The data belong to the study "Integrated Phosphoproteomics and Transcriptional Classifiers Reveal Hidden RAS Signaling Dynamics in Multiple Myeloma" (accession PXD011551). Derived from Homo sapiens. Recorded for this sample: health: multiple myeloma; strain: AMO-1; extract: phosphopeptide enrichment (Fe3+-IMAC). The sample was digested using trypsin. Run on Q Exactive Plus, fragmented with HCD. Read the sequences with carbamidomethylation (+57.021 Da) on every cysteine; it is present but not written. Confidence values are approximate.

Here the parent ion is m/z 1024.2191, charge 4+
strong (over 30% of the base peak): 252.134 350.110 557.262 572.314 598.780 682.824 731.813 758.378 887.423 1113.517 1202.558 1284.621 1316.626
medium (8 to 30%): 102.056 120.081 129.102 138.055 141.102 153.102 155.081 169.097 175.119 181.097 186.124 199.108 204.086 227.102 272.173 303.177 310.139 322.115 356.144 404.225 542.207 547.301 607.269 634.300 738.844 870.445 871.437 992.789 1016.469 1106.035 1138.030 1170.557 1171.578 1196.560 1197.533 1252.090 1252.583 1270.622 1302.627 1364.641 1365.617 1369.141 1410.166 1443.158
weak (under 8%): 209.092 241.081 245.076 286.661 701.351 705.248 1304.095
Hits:
1. RYVQPPEMIGPM(ox)RPEQFSDEVEPAT(ph)PEEGEPATQR - weak, 50%
2. RYVQPPEM(ox)IGPMRPEQFSDEVEPAT(ph)PEEGEPATQR - weak, 50%
Measured neutral mass: 4092.847 Da
Annotation (top candidate): 102.056 [Imm-E], 120.081 [Imm-F], 141.102 [PA-CO internal], 155.081 [GP internal], 169.097 [PA internal], 175.119 [y1], 199.108 [PE-CO internal], 209.092 [PE-H2O internal], 227.102 [PE internal], 245.076 [DE internal], 286.661 [y5++], 303.177 [y2], 350.110 [PAT(ph) internal], 356.144 [PEE internal], 404.225 [y3], 542.207 [PEEGE internal], 547.301 [b4], 557.262 [y10++], 572.314 [y5], 598.780 [y11-H3PO4++], 634.300 [y12-H3PO4++], 682.824 [y13-H3PO4++], 701.351 [y6], 705.248 [PAT(ph)PEE internal], 731.813 [y13++], 758.378 [y7], 870.445 [b7], 887.423 [y8], 1016.469 [y9], 1113.517 [y10], 1138.030 [b19++], 1196.560 [y11-H3PO4], 1202.558 [b20++], 1252.090 [b21++], 1252.583 [b21++ 13C], 1364.641 [y13-H3PO4]